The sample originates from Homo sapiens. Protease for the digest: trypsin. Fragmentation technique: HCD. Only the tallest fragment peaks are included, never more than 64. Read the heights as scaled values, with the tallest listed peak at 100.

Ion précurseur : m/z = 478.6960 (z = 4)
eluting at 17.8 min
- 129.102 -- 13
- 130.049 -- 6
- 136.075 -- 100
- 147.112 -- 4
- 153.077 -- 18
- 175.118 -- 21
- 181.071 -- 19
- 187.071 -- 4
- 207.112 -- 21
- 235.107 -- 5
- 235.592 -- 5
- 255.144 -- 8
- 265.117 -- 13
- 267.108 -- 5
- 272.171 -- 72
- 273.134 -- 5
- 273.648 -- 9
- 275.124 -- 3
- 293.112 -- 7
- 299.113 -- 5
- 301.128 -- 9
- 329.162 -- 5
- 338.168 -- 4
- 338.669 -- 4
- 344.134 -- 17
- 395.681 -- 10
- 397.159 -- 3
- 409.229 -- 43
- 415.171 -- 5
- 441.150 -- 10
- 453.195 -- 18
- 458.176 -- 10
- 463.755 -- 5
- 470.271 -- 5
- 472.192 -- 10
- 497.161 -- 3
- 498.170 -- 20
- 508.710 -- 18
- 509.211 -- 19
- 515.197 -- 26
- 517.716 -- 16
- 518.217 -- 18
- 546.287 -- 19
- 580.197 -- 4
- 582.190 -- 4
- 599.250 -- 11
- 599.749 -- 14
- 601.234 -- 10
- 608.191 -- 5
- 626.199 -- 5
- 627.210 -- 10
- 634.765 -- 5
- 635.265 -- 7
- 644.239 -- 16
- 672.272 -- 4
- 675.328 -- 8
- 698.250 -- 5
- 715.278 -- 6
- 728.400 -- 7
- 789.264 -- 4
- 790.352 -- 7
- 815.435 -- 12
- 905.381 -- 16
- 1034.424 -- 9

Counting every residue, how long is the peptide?
It has 15 residues.

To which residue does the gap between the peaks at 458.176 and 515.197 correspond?
The residue mass of glycine (G) is 57.021, which matches the gap of 57.021.

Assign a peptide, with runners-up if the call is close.
(+43.01)-HYNGEAYEDDEHHPR (99%)

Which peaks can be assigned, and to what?
y1 at 175.118, y2 at 272.171, y3 at 409.229, y4 at 546.287, y4++ at 273.648, y5 at 675.328, y5++ at 338.168, y6 at 790.352, y6++ at 395.681, y7 at 905.381, y7++ at 453.195, y8 at 1034.424, y8++ at 517.716, y9++ at 599.250, y10++ at 634.765, b1 at 181.071, b2 at 344.134, b3 at 458.176, b4 at 515.197, b5 at 644.239, b6 at 715.278, y2-NH3 at 255.144, y5-H2O++ at 329.162, y8-H2O++ at 508.710, b3-NH3 at 441.150, b4-NH3 at 498.170, b5-NH3 at 627.210, b6-NH3 at 698.250, a1 at 153.077, internal GE at 187.071, internal AY-CO at 207.112, internal AY at 235.107, internal YE-CO at 265.117, internal EH at 267.108, internal HH at 275.124, internal YE at 293.112, internal DDEH at 497.161, immonium Y at 136.075, y8-H2O++ M+1 at 509.211, y8++ M+1 at 518.217, y9++ M+1 at 599.749, y10++ M+1 at 635.265

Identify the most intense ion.
What appears at m/z 136.075 is immonium Y, namely the immonium ion of tyrosine.

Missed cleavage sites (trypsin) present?
Count: 0.

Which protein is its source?
DnaJ homolog subfamily A member 1 (DNAJA1, P31689), residues 375 to 389.

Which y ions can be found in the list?
y1, y2, y3, y4, y5, y6, y7, y8, y9 and y10.